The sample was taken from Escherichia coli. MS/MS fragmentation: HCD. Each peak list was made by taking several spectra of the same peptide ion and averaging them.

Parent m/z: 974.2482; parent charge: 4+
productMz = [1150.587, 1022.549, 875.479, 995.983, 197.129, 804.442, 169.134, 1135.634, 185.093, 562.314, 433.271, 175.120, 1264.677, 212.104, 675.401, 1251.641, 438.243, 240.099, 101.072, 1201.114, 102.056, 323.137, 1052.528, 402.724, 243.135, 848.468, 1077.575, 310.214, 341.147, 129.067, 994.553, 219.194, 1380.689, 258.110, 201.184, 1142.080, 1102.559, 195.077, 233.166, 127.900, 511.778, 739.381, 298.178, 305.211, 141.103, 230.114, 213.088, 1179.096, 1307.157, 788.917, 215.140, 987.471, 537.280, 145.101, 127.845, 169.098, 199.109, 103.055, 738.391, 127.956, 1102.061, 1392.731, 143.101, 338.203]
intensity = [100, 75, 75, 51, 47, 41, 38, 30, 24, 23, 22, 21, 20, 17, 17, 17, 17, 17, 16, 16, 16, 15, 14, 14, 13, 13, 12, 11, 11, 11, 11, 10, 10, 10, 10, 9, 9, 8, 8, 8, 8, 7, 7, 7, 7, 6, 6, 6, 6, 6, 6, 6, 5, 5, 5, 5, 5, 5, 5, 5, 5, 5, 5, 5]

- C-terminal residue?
  Residue: arginine (R).

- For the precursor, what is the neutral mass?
  3892.964 Da, calculated as (m/z − 1.00728) × 4.

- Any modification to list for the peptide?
  Yes - an iTRAQ 8-plex tag on the N-terminus.

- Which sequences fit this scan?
  [iTRAQ8plex]-QELEAFIEQTTPVLPASEEERDTQPTLSFQR (high, 99%)

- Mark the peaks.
  - 175.120: y1+
- 537.280: y4+
- 848.468: y7+
- 1077.575: y9+
- 739.381: y12++
- 995.983: y17++
- 1052.528: y18++
- 1102.061: y19++
- 1150.587: y20++
- 1201.114: y21++
- 1251.641: y22++
- 433.271: b1+
- 562.314: b2+
- 675.401: b3+
- 804.442: b4+
- 875.479: b5+
- 1022.549: b6+
- 1135.634: b7+
- 1264.677: b8+
- 1392.731: b9+
- 987.471: y17-NH3++
- 1142.080: y20-NH3++
- 1307.157: y23-NH3++
- 994.553: a6+
- 141.103: internal-PA-CO
- 169.098: internal-PA
- 169.134: internal-PV-CO
- 197.129: internal-PV
- 199.109: internal-TP
- 212.104: internal-QT-H2O
- 215.140: internal-TL
- 230.114: internal-QT
- 240.099: internal-EQ-H2O
- 243.135: internal-EL
- 258.110: internal-EQ
- 298.178: internal-TPV
- 310.214: internal-PVL
- 101.072: imm. Q
- 102.056: imm. E
- 305.211: intact tag
- 1102.559: y19++ isotope

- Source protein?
  ATP-dependent Clp protease ATP-binding subunit ClpA (clpA, P0ABH9), residues 56 to 86.

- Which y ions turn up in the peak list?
  y1, y4, y7, y9, y12, y17, y18, y19, y20, y21 and y22.

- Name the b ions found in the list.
  b1, b2, b3, b4, b5, b6, b7, b8 and b9.